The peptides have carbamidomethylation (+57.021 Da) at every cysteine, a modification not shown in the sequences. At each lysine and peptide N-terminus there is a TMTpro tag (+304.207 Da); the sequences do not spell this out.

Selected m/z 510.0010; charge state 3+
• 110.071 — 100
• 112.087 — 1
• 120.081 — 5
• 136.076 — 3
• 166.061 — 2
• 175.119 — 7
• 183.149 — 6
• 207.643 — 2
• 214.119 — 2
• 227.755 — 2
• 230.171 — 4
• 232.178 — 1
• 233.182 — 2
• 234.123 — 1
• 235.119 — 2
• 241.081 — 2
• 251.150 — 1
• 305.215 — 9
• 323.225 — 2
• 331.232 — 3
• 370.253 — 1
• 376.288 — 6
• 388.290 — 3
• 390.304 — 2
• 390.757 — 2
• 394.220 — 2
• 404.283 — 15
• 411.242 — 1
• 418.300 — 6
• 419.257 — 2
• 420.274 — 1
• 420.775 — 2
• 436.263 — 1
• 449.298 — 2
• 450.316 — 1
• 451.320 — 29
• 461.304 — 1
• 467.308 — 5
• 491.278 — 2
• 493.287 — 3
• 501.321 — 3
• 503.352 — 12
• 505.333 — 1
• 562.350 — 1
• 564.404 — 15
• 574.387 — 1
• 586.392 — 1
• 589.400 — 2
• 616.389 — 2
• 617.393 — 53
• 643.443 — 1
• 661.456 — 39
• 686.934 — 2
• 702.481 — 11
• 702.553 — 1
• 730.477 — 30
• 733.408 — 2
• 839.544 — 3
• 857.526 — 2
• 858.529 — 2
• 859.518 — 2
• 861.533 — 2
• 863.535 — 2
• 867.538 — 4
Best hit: VVNLHPLK (very high)
Chemical formula: C59[13C]14H124N14[15N]4O16
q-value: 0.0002
Taxon: Homo sapiens
Neutral mass: 1526.981 Da
Residues the ladder does not order: none
Marked peaks:
110.071: immonium H
214.119: int VN
235.119: int HP
251.150: int LH
305.215: tag ion
331.232: y3^2+
376.288: a1
404.283: b1
451.320: y1
503.352: b2
564.404: y2
589.400: a3
617.393: b3
643.443: y3-H2O
661.456: y3
702.481: a4
730.477: b4
839.544: a5
867.538: b5

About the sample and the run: The sample originates from Homo sapiens. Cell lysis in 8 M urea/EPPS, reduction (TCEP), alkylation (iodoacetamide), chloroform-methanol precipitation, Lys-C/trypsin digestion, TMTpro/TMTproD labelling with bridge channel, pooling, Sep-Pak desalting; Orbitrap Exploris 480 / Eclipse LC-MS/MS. Conditions of this sample: material: cells. Proteolysis was carried out with trypsin. The experiment used HCD for fragmentation.